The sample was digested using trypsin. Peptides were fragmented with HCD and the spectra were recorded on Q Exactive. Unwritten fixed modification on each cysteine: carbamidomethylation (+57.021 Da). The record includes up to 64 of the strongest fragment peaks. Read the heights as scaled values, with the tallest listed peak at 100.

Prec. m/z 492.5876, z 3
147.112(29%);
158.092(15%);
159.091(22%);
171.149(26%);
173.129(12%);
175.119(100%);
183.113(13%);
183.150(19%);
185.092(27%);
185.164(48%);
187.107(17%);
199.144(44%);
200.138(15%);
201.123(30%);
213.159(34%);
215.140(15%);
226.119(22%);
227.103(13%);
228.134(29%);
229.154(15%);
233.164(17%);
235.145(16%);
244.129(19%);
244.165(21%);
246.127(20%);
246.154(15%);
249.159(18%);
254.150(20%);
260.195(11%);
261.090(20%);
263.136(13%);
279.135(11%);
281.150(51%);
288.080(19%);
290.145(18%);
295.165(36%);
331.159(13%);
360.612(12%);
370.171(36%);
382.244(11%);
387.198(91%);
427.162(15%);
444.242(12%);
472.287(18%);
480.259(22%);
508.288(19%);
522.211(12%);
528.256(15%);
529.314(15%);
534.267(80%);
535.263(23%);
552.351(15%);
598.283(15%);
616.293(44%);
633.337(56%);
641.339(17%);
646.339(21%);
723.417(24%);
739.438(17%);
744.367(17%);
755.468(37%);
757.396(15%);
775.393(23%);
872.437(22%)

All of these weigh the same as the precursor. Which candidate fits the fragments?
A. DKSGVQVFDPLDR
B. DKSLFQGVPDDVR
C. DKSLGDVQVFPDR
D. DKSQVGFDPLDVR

Answer: C
The counts of b and y ions that match are 4 for A, 5 for B, 9 for C and 3 for D.

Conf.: 99%
Annotation:
m/z 158.092: y1-NH3+
m/z 175.119: y1+
m/z 226.119: b2-H2O+
m/z 227.103: b2-NH3+
m/z 244.129: b2+
m/z 290.145: y2+
m/z 331.159: b3+
m/z 370.171: y3-NH3+
m/z 387.198: y3+
m/z 444.242: b4+
m/z 534.267: y4+
m/z 598.283: b6-H2O+
m/z 616.293: b6+
m/z 633.337: y5+
m/z 744.367: y6-NH3+